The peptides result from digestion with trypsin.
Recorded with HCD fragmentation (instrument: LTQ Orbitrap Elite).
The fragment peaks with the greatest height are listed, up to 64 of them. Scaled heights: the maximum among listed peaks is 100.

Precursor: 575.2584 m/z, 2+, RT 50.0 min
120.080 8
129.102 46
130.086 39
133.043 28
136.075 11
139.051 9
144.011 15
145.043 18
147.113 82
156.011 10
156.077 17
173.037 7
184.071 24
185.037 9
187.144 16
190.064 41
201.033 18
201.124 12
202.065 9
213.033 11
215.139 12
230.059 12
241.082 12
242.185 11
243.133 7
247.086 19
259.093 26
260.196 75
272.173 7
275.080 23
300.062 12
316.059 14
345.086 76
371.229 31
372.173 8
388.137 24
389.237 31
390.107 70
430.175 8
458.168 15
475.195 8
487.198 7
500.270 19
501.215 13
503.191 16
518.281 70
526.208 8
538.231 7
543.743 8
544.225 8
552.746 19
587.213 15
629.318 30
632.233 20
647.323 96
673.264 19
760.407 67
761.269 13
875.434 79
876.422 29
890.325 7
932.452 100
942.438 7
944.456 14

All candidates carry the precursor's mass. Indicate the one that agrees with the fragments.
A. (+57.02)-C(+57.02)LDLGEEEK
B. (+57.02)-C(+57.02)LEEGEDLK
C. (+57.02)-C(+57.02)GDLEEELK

C fits best. Compare the matched b and y ions: 2 for A, 4 for B and 14 for C.

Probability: 0.90
Assignments:
ion	m/z
y1-H2O+	129.102
y1-NH3+	130.086
immonium C(cam)	133.043
y1+	147.113
a1+	190.064
internal-LE-CO	215.139
internal-EE-H2O	241.082
y2-H2O+	242.185
internal-LE	243.133
a2+	247.086
internal-EE	259.093
y2+	260.196
b2+	275.080
y3-H2O+	371.229
internal-LEE	372.173
internal-EEE	388.137
y3+	389.237
b3+	390.107
a4+	475.195
y4-H2O+	500.270
internal-LEEE	501.215
b4+	503.191
y4+	518.281
y5-H2O+	629.318
b5+	632.233
y5+	647.323
y6+	760.407
b6+	761.269
y7+	875.434
b7+	890.325
y8+	932.452